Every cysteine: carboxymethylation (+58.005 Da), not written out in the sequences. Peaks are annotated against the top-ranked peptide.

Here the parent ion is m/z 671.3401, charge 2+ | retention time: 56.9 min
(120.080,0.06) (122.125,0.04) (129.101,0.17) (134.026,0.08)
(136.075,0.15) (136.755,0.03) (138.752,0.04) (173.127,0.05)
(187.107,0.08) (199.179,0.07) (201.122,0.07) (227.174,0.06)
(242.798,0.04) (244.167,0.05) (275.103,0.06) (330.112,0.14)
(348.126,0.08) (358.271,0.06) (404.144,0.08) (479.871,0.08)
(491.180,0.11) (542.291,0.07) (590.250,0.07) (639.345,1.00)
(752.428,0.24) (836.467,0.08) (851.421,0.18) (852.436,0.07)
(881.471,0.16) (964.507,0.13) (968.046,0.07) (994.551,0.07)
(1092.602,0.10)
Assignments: 129.101 y1-H2O | 187.107 b2 | 244.167 y2 | 330.112 b3-H2O | 491.180 internal SCLE | 542.291 y6 | 590.250 b5 | 639.345 y7 | 752.428 y8 | 881.471 y9 | 994.551 y10
Assignment: VSCLEIPGPSGPK (99%)
Modified residues: only the fixed ones
Elemental formula: C58H96N14O20S
Theoretical neutral mass: 1340.6646 Da
Taxon: Homo sapiens
Order not shown by the fragments: V1-S2, G8-G11, P12-K13

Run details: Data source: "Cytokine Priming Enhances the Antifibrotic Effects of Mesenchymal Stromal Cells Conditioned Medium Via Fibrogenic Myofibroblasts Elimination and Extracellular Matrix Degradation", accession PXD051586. The sample was taken from Homo sapiens. Sample conditions: strain: adipose-derived mesenchymal stromal cells; material: conditioned medium; treatment: none (resting); extract: proteins retained on 3 kDa filter. Proteolysis: trypsin. Which instrument? Orbitrap Fusion.